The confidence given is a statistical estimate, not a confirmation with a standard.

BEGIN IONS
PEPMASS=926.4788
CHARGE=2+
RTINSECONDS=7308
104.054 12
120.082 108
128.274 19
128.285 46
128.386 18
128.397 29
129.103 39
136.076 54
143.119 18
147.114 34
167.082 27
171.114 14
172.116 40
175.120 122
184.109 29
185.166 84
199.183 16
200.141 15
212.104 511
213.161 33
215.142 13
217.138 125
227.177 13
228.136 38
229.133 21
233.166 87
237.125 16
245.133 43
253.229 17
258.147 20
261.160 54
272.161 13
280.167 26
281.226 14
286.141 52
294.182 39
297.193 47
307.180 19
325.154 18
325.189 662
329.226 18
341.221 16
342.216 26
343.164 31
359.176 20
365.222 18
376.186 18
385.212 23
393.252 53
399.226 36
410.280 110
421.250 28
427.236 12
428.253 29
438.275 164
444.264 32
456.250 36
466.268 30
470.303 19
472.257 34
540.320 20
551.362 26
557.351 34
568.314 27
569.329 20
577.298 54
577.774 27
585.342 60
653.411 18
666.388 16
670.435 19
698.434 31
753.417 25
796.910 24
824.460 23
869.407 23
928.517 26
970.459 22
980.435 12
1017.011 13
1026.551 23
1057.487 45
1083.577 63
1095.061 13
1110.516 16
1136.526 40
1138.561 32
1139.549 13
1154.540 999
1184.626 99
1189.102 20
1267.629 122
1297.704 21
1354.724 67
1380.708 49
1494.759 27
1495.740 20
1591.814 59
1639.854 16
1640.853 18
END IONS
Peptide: IFPNLLPSTYESTVDR
How sure: near certain, 99%
PTMs: none
Formula: C84H130N20O27
Monoisotopic mass: 1850.9414 Da
Backbone bonds with an ion: 10 of 15
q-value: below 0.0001
Species: Candida albicans
Observed mass: 1850.943 Da
Order not fixed by the main ion series: I1-F2, Y10-E11, S12-D15
Explained peaks: imm. F 120.082; imm. Y 136.076; y1 175.120; a2 233.166; b2 261.160; PST internal 286.141; PNL internal 325.189; NLL internal 341.221; FPN internal 359.176; LPST internal 399.226; PNLL internal 438.275; a4 444.264; b4 472.257; a5 557.351; b5-NH3 568.314; y5 577.298; y10^2 577.774; b5 585.342; a6 670.435; b6 698.434; y7 869.407; y8 970.459; y9 1057.487; y10-H2O 1136.526; y10 1154.540; y11 1267.629; y12 1380.708; y13 1494.759; y14 1591.814

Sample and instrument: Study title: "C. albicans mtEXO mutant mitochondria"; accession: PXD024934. The sample was prepared from Candida albicans. Sample conditions: material: isolated mitochondria; extract: FASP trypsin digest. Proteolysis: trypsin. Spectra were acquired by HCD fragmentation; the instrument was LTQ Orbitrap Elite.